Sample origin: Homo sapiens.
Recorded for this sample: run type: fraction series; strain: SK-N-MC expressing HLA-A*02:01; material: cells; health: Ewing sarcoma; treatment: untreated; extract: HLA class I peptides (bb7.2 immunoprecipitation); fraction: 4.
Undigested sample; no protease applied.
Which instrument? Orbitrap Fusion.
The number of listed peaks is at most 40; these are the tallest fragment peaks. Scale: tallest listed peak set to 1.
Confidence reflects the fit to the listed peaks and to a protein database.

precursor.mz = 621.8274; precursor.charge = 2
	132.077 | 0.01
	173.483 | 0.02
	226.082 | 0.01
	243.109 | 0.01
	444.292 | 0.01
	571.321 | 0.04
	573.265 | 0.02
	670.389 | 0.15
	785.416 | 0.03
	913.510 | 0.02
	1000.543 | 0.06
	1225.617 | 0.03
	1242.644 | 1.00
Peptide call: NQSKDPEGLRV
Match confidence: 99%
Mods: none; Molecular formula: C51H87N17O19; Calculated monoisotopic mass: 1241.6364 Da; Backbone bonds with an ion: 5 of 10; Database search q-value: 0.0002; Measured neutral mass: 1241.640 Da
Peak identities:
226.082	b2-NH3
243.109	b2
444.292	y4
573.265	b5
670.389	y6
785.416	y7
913.510	y8
1000.543	y9
1242.644	prec